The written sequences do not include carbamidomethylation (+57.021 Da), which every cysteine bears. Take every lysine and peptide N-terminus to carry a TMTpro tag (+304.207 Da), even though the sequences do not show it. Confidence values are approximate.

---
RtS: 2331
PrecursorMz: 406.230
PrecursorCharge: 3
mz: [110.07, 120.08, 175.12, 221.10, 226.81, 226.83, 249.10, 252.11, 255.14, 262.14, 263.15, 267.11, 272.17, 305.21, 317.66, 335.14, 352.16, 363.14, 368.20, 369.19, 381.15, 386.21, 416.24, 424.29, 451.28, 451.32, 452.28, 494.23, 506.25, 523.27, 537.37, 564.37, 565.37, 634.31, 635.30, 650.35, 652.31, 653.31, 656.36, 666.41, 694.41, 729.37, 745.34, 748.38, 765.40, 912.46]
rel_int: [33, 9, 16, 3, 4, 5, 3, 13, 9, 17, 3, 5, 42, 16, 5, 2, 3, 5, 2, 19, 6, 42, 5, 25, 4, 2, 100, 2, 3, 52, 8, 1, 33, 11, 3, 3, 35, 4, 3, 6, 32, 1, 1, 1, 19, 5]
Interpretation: FIEHNPR
Estimated confidence: 0.99
Also possible: none
Elemental formula: C49[13C]7H86N14[15N]2O14
Calculated mass: 1215.6685 Da
Intensity explained: 92%
Cleavages seen: 6 of 6
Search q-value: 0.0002
Order not shown by the fragments: none
Assignments:
b1: 452.28
y4: 523.27
y2: 272.17
y3: 386.21
y5: 652.31
b2: 565.37
immonium H: 110.07
b3: 694.41
a1: 424.29
y3-NH3: 369.19
y6: 765.40
y4^2: 262.14
cleaved tag: 305.21
y1: 175.12
internal HN: 252.11
y5-H2O: 634.31
immonium F: 120.08
y2-NH3: 255.14
a2: 537.37
a3: 666.41
internal EHN: 381.15
b4^2: 416.24
internal EH: 267.11
internal EHN-H2O: 363.14
y5-H2O^2: 317.66
internal EH-H2O: 249.10
y4-NH3: 506.25
y3-H2O: 368.20
internal IEHN: 494.23
y6-NH3: 748.38

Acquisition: The peptides come from proteins digested with trypsin. Note that the instrument was Orbitrap Fusion Lumos.